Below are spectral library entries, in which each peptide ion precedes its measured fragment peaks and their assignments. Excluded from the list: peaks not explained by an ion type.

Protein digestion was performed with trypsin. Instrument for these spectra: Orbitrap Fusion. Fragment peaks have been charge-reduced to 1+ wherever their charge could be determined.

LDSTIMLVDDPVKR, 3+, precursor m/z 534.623
* 104.053:12 imm(M)
* 175.119:60 y1+
* 201.123:52 a2+
* 229.119:39 b2+
* 399.184:23 b4-H2O+
* 499.333:100 y4+
* 614.362:23 y5+
* 729.383:47 y6+
* 828.455:55 y7+
* 941.529:47 y8+
* 1072.573:31 y9+
Confidence: 99%

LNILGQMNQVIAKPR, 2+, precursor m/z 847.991
* 175.119:8 y1+
* 186.087:4 int(GQ)
* 200.137:5 a2+
* 211.108:5 b2-NH3+
* 228.134:100 b2+
* 272.172:28 y2+
* 341.218:48 b3+
* 471.298:12 y4+
* 584.388:8 y5+
* 621.333:4 y11++
* 925.553:9 y8+
* 1056.592:14 y9+
* 1241.688:30 y11+
* 1354.747:9 y12+
Confidence: 99%

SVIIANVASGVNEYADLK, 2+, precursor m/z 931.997
* 147.113:14 y1+
* 159.113:36 a2+
* 186.087:9 int(AN)
* 187.107:66 b2+
* 260.197:16 y2+
* 300.194:100 b3+
* 375.223:17 y3+
* 413.272:12 b4+
* 484.313:15 b5+
* 852.398:12 y7+
* 951.456:10 y8+
* 1008.488:25 y9+
* 1166.548:45 y11+
* 1265.614:14 y12+
* 1450.695:18 y14+
Confidence: 99%

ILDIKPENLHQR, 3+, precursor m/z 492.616
* 110.072:6 imm(H)
* 175.119:9 y1+
* 199.181:30 a2+
* 201.124:14 int(LD-CO)
* 227.176:5 b2+
* 229.119:7 int(LD)
* 242.186:6 int(IK)
* 303.177:5 y2+
* 342.203:4 b3+
* 440.237:5 y3+
* 511.281:7 y8++
* 567.821:3 y9++
* 625.338:2 y10++
* 667.361:5 y5+
* 673.362:3 y11-NH3++
* 796.405:3 y6+
* 876.443:2 y7-NH3+
* 893.458:100 y7+
* 1021.558:3 y8+
Confidence: 99%